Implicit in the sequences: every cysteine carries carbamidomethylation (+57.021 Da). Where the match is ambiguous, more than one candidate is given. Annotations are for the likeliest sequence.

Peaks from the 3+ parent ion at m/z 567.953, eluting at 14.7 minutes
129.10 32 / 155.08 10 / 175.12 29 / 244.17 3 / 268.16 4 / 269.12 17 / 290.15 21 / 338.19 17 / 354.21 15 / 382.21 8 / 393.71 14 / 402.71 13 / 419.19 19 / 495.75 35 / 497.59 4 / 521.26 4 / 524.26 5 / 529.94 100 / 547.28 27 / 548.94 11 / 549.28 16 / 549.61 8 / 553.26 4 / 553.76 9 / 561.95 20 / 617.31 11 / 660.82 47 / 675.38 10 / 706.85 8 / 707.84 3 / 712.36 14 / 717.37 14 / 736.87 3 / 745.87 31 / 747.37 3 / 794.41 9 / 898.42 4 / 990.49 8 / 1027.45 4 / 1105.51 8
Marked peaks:
y1	175.12
y2	290.15
y3	419.19
y4	547.28
y5	675.38
y5 2+	338.19
y6 2+	402.71
y8	990.49
y8 2+	495.75
y9	1105.51
y9 2+	553.26
y10 2+	617.31
y11 2+	660.82
y12 2+	717.37
y13 2+	745.87
y13 3+	497.59
y14 2+	794.41
y14 3+	529.94
y15 3+	548.94
b4	269.12
b5	382.21
b8	712.36
b10	898.42
b14 2+	706.85
y6-H2O 2+	393.71
y13-H2O 2+	736.87
a5	354.21
prec-H2O 3+	561.95
int GP	155.08
int PGL	268.16
Leading candidate: GGPGLSKN(+0.98)GEEKKEDR
Assignment confidence: 0.99
Mods: deamidation on N8; Calculated mass: 1700.8329 Da; Share of listed intensity explained: 86%; Species: Homo sapiens; Observed mass: 1700.837 Da

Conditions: Biological source: Homo sapiens. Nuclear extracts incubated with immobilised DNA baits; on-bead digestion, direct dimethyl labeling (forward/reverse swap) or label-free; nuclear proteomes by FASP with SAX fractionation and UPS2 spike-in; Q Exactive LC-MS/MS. Conditions of this sample: material: peripheral blood mononuclear cell nuclear extract; treatment: none (nuclear proteome); extract: nuclear extract, FASP digest; method: label-free, UPS2 spike-in. Proteins were cut into peptides with trypsin. Fragmentation mode: HCD.